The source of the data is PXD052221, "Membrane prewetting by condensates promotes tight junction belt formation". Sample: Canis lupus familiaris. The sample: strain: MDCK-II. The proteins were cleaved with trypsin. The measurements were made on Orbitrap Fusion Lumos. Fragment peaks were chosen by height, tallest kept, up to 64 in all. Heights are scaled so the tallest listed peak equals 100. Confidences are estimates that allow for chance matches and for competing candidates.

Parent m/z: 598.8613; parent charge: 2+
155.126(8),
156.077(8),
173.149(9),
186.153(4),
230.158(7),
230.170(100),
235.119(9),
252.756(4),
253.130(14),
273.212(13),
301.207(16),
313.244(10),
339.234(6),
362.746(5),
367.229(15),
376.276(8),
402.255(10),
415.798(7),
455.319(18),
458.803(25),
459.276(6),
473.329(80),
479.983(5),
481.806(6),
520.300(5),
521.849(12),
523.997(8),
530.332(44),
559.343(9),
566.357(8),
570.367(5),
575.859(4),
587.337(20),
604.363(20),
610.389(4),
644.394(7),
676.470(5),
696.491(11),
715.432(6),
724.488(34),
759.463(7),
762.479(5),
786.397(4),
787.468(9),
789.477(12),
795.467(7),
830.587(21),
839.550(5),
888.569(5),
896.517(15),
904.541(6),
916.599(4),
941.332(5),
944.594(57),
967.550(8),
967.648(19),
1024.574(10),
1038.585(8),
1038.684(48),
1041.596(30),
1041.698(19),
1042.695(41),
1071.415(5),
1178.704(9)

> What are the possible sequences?
[+229.1629]-ATGQK[+229.1629]PH
Match confidence: almost certain, 99%

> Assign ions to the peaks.
ion	m/z
y1	156.077
y2	253.130
y3	610.389
y5	795.467
y6	896.517
b1	301.207
b2	402.255
b3	459.276
b4	587.337
b5	944.594
y2-H2O	235.119
a1	273.212
a4	559.343
a5	916.599
cleaved tag	230.170

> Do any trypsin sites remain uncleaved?
None present.

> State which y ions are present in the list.
y1, y2, y3, y5 and y6.